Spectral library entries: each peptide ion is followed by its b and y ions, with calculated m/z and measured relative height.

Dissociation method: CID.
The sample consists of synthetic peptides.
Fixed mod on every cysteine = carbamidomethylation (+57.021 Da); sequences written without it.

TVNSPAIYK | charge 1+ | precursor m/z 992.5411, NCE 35
591.350 ... 1.00 "y5"
792.425 ... 0.56 "y7"
678.382 ... 0.32 "y6"
683.372 ... 0.27 "b7"
846.436 ... 0.21 "b8"
570.288 ... 0.14 "b6"
423.260 ... 0.11 "y3"
310.176 ... 0.07 "y2"
402.198 ... 0.06 "b4"
891.493 ... 0.03 "y8"
494.297 ... 0.03 "y4"
499.251 ... 0.02 "b5"
315.166 ... 0.02 "b3"

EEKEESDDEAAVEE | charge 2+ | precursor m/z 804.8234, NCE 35
1332.544 ... 1.00 "b12"
731.297 ... 0.65 "b13++"
1233.475 ... 0.47 "b11"
259.092 ... 0.31 "b2"
1162.438 ... 0.23 "b10"
666.776 ... 0.22 "b12++"
277.103 ... 0.19 "y2"
617.241 ... 0.16 "b11++"
1091.401 ... 0.15 "b9"
645.273 ... 0.15 "b5"
376.171 ... 0.15 "y3"
964.374 ... 0.12 "y9"
847.332 ... 0.11 "b7"
447.209 ... 0.10 "y4"
962.359 ... 0.09 "b8"
518.246 ... 0.09 "y5"
516.230 ... 0.06 "b4"
647.288 ... 0.06 "y6"
732.305 ... 0.05 "b6"
762.315 ... 0.05 "y7"
1093.417 ... 0.05 "y10"
1222.459 ... 0.04 "y11"
387.187 ... 0.04 "b3"
1350.554 ... 0.04 "y12"
581.723 ... 0.04 "b10++"
877.342 ... 0.03 "y8"
1461.586 ... 0.02 "b13"
740.302 ... 0.01 "y13++"
675.781 ... 0.01 "y12++"
481.683 ... 0.01 "b8++"
546.204 ... 0.01 "b9++"
1479.597 ... 0.01 "y13"
424.169 ... 0.01 "b7++"

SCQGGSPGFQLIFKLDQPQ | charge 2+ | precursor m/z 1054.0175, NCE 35
1530.832 ... 1.00 "y13"
1863.906 ... 0.99 "b17"
875.462 ... 0.58 "y7"
728.394 ... 0.44 "y6"
988.546 ... 0.43 "y8"
1735.847 ... 0.39 "b16"
932.457 ... 0.37 "b17++"
1232.573 ... 0.34 "b12"
1101.630 ... 0.29 "y9"
1379.641 ... 0.25 "b13"
1119.489 ... 0.17 "b11"
980.983 ... 0.16 "b18++"
1006.405 ... 0.15 "b10"
1620.820 ... 0.15 "b15"
1229.689 ... 0.15 "y10"
1507.736 ... 0.14 "b14"
1010.501 ... 0.10 "y18++"
878.346 ... 0.09 "b9"
577.203 ... 0.09 "b6"
866.457 ... 0.09 "y16++"
1617.864 ... 0.07 "y14"
1731.906 ... 0.07 "y16"
600.299 ... 0.06 "y5"
372.188 ... 0.06 "y3"
809.435 ... 0.05 "y14++"
765.919 ... 0.05 "y13++"
1674.885 ... 0.05 "y15"
810.914 ... 0.05 "b15++"
615.348 ... 0.05 "y10++"
1376.757 ... 0.04 "y11"
674.256 ... 0.03 "b7"
1433.779 ... 0.03 "y12"
731.278 ... 0.03 "b8"
433.150 ... 0.03 "b4"
487.215 ... 0.03 "y4"
376.129 ... 0.02 "b3"
754.372 ... 0.02 "b14++"
490.171 ... 0.02 "b5"
551.319 ... 0.01 "y9++"
717.393 ... 0.01 "y12++"
1859.965 ... 0.01 "y17"

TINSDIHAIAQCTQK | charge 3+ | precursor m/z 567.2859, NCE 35
743.359 ... 1.00 "y13++"
686.338 ... 0.05 "y12++"
585.308 ... 0.05 "y10++"
215.139 ... 0.04 "b2"
735.345 ... 0.03 "y6"
531.241 ... 0.01 "b5"
799.901 ... 0.01 "y14++"
642.822 ... 0.01 "y11++"
777.372 ... 0.01 "b14++"
528.766 ... 0.01 "y9++"
664.308 ... 0.01 "y5"
919.467 ... 0.01 "y8"
426.714 ... 0.01 "b8++"
536.250 ... 0.01 "y4"
483.256 ... 0.01 "b9++"
329.182 ... 0.01 "b3"
848.429 ... 0.01 "y7"
518.775 ... 0.01 "b10++"
713.343 ... 0.01 "b13++"
376.219 ... 0.01 "y3"
644.325 ... 0.01 "b6"
1056.526 ... 0.01 "y9"
416.214 ... 0.01 "b4"
424.718 ... 0.01 "y7++"
391.196 ... 0.01 "b7++"
368.176 ... 0.01 "y6++"
662.819 ... 0.01 "b12++"
852.421 ... 0.01 "b8"
781.384 ... 0.01 "b7"
965.505 ... 0.01 "b9"
1036.542 ... 0.01 "b10"
275.171 ... 0.01 "y2"
1169.609 ... 0.01 "y10"
332.658 ... 0.01 "y5++"
1164.601 ... 0.01 "b11"

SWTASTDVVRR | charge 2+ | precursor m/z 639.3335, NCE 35
529.357 ... 1.00 "y4"
1103.548 ... 0.42 "b10"
502.778 ... 0.37 "y9++"
595.817 ... 0.22 "y10++"
274.119 ... 0.21 "b2"
1004.548 ... 0.15 "y9"
373.219 ... 0.12 "y6++"
749.310 ... 0.12 "b7"
375.166 ... 0.10 "b3"
430.288 ... 0.07 "y3"
452.254 ... 0.07 "y8++"
832.464 ... 0.07 "y7"
533.235 ... 0.07 "b5"
552.278 ... 0.06 "b10++"
331.220 ... 0.06 "y2"
446.203 ... 0.06 "b4"
416.735 ... 0.05 "y7++"
848.378 ... 0.05 "b8"
903.501 ... 0.05 "y8"
745.432 ... 0.05 "y6"
947.447 ... 0.03 "b9"
634.283 ... 0.02 "b6"
644.384 ... 0.02 "y5"

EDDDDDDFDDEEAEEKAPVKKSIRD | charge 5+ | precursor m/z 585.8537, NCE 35
820.212 ... 1.00 "b7"
490.947 ... 0.71 "y13+++"
741.026 ... 0.69 "y19+++"
705.185 ... 0.35 "b6"
735.917 ... 0.27 "y13++"
576.976 ... 0.22 "y15+++"
571.356 ... 0.19 "y10++"
475.131 ... 0.16 "b4"
590.158 ... 0.12 "b5"
746.452 ... 0.09 "y6"
779.368 ... 0.08 "y20+++"
360.104 ... 0.06 "b3"
967.280 ... 0.06 "b8"
635.878 ... 0.04 "y11++"
424.254 ... 0.04 "y11+++"
245.077 ... 0.04 "b2"
467.268 ... 0.03 "y12+++"
700.399 ... 0.03 "y12++"
618.357 ... 0.03 "y5"
931.405 ... 0.02 "b24+++"
817.710 ... 0.02 "y21+++"
800.439 ... 0.02 "y14++"
841.677 ... 0.02 "b22+++"
1082.307 ... 0.01 "b9"
381.240 ... 0.01 "y10+++"
338.542 ... 0.01 "y9+++"
249.489 ... 0.01 "y6+++"
490.262 ... 0.01 "y4"
309.682 ... 0.01 "y5++"
290.146 ... 0.01 "y2"
423.264 ... 0.01 "y7++"
922.473 ... 0.01 "y16++"
1053.521 ... 0.01 "y18++"
282.512 ... 0.01 "y7+++"
845.520 ... 0.01 "y7"
894.395 ... 0.01 "y23+++"
314.863 ... 0.01 "y8+++"
856.052 ... 0.01 "y22+++"
942.573 ... 0.01 "y8"
1013.610 ... 0.01 "y9"
1197.334 ... 0.01 "b10"
206.790 ... 0.01 "y5+++"
373.730 ... 0.01 "y6++"
979.987 ... 0.01 "y17++"
879.372 ... 0.01 "b23+++"
202.119 ... 0.01 "y3++"
1326.376 ... 0.01 "b11"
1318.554 ... 0.01 "b23++"
1526.456 ... 0.01 "b13"
1090.401 ... 0.01 "b19++"
992.340 ... 0.01 "b17++"

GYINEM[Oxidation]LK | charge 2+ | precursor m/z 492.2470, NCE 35
650.318 ... 1.00 "y5"
763.402 ... 0.86 "y6"
382.205 ... 0.42 "y6++"
221.092 ... 0.35 "b2"
334.176 ... 0.27 "b3"
536.275 ... 0.15 "y4"
837.381 ... 0.12 "b7"
407.232 ... 0.10 "y3"
448.219 ... 0.05 "b4"
260.197 ... 0.04 "y2"
577.262 ... 0.04 "b5"
724.297 ... 0.03 "b6"
147.113 ... 0.03 "y1"
463.736 ... 0.02 "y7++"

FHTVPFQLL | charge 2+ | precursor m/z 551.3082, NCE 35
485.251 ... 1.00 "b4"
485.761 ... 1.00 "b8++"
857.430 ... 0.37 "b7"
617.366 ... 0.33 "y5"
245.186 ... 0.17 "y2"
429.219 ... 0.10 "b7++"
970.515 ... 0.06 "b8"
729.372 ... 0.03 "b6"
520.313 ... 0.03 "y4"
373.245 ... 0.03 "y3"
386.182 ... 0.02 "b3"
582.303 ... 0.01 "b5"
716.434 ... 0.01 "y6"
285.135 ... 0.01 "b2"
817.482 ... 0.01 "y7"
243.129 ... 0.01 "b4++"
954.541 ... 0.01 "y8"
365.190 ... 0.01 "b6++"